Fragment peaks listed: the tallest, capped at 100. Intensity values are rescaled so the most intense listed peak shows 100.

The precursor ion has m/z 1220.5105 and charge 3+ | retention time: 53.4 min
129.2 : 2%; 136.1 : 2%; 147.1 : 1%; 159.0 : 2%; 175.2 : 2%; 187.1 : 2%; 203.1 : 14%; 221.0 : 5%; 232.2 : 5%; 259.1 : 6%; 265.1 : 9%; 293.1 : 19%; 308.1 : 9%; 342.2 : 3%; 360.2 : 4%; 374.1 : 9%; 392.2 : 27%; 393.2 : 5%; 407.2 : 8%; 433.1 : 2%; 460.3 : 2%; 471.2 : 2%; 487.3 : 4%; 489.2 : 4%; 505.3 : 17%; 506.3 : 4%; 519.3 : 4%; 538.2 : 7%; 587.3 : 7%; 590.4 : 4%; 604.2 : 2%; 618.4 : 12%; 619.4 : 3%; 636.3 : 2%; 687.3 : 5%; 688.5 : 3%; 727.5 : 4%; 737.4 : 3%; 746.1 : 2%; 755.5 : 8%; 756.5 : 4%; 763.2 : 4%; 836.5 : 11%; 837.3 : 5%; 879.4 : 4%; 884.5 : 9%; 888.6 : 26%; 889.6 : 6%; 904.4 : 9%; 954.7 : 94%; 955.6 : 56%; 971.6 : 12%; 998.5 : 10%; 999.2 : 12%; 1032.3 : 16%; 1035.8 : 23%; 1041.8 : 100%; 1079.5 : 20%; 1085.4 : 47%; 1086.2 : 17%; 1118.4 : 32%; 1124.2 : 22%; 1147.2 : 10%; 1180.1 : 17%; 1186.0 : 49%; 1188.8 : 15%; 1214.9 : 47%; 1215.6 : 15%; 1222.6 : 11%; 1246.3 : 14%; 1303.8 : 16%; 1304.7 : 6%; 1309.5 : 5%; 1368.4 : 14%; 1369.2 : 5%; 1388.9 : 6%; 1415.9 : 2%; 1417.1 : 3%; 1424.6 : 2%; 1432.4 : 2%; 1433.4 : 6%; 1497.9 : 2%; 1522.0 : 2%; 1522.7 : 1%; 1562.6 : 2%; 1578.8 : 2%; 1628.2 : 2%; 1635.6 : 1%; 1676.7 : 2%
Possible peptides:
#1 EYVLLHESSDTSELDRKEDEDDEEEEMVSDS (prob. 0.99)
Mods: none | Formula: C148H227N37O69S | Theoretical neutral mass: 3658.5112 Da | Explained intensity: 52% | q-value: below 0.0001 | Protein match: Smad nuclear-interacting protein 1 (Snip1, Q8BIZ6) | Species: Mus musculus | Measured neutral mass: 3658.510 Da
Assigned peaks: 1041.8 (b26+++); 1085.4 (y18++); 1214.9 (parent-H2O+++); 1118.4 (b28+++); 392.2 (b3); 1124.2 (b19++); 293.1 (b2); 505.3 (b4); 1303.8 (b22++); 1188.8 (b20++); 203.1 (y2-H2O); 1246.3 (b21++); 1368.4 (b23++); 971.6 (y16++ or b8); 618.4 (b5); 1147.2 (b29+++); 998.5 (b25+++); 884.5 (b7 or y15-H2O++); 374.1 (b3-H2O); 265.1 (a2); 308.1 (y3); 755.5 (b6); 407.2 (y4); 538.2 (y5); 587.3 (b10++); 221.0 (y2); 393.2 (b3 M+1); 756.5 (b6 M+1); 506.3 (b4 M+1); 727.5 (a6); 590.4 (a5); 487.3 (b4-H2O); 737.4 (b6-H2O); 619.4 (b5 M+1); 746.1 (b13++); 136.1 (imm Y)

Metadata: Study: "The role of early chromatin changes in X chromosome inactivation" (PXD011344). The sample analysed here came from Mus musculus. The peptides result from digestion with trypsin. Which instrument and fragmentation? Orbitrap Fusion and HCD. Fragment tolerance: 0.5 m/z.